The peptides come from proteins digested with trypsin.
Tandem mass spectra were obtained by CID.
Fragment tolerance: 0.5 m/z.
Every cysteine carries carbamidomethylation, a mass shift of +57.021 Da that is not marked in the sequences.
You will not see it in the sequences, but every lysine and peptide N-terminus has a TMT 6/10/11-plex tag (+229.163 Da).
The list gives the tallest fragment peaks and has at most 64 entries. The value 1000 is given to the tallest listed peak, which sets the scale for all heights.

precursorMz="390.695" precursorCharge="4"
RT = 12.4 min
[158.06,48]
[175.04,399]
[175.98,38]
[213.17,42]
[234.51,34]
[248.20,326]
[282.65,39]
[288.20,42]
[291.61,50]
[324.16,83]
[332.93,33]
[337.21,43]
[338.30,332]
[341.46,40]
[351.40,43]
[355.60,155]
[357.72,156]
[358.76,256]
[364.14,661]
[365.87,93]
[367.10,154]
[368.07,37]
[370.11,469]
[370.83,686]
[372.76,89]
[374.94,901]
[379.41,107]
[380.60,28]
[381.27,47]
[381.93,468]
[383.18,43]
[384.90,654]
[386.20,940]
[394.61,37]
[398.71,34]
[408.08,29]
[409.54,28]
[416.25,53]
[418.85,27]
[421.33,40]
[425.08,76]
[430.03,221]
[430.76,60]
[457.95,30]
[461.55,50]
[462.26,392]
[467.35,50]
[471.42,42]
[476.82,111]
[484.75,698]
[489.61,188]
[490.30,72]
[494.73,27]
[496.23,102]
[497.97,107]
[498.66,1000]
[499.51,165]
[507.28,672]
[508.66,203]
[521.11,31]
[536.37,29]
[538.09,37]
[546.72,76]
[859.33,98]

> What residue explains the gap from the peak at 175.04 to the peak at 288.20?
Measured gap 113.16 versus residue mass 113.08: a match to leucine or isoleucine (L/I).

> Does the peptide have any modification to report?
Yes, it carries oxidation on M6.

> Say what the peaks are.
y(1) +R 175.04, y(2) +I 288.20, y(5) 2+ +M(ox)EH 351.40, y(7) 2+ +YN 489.61, y(8) 2+ +N 546.72, b(1) +H 367.10, b(5) 859.33, b(5) 2+ 430.03, y(1)-NH3 158.06, y(4)-H2O 536.37, parent-H2O 4+ 386.20, b(1) isotope 368.07

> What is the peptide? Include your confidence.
{"HTNYNM(ox)EHIR": "99%"}

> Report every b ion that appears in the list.
b1 and b5.

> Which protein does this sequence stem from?
Alpha-actinin-1 (Actn1, Q7TPR4), residues 705 to 714.

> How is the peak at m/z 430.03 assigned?
The peak at m/z 430.03 is b(5) 2+: the first 5 residues (HTNYN), charge 2+.

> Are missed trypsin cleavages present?
None.